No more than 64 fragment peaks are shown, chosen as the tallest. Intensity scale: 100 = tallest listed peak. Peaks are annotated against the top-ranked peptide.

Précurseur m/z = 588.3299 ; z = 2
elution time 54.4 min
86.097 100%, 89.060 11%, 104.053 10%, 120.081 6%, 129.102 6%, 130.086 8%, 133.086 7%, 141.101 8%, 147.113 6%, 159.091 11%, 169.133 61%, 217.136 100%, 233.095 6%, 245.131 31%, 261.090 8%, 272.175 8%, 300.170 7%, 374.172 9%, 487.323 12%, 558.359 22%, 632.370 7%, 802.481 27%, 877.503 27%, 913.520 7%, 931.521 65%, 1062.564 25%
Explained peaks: y(1) +K (147.113); y(4) +NLL (487.323); y(5) +A (558.359); y(7) +ML (802.481); y(8) +E (931.521); y(9) +M (1062.564); b(2) +IM (245.131); b(3) +E (374.172); y(1)-H2O (129.102); y(1)-NH3 (130.086); y(8)-H2O (913.520); a(2) (217.136); int. ME-CO (233.095); int. ME (261.090); imm. L/I (86.097); imm. M (104.053)
Top hit: IMEMLANLLK (very high)
PTMs: none; Elemental formula: C52H94N12O14S2; Cleavages seen: 6 of 9; Neutral mass: 1174.645 Da; Order not shown by the fragments: M4-L5, N7-L9

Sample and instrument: organism=Nezara viridula. Sample conditions: material: salivary glands; sex and stage: mature female; extract: soluble protein extract, trypsin digest. The sample was digested using trypsin. Note that the instrument was Q Exactive Plus.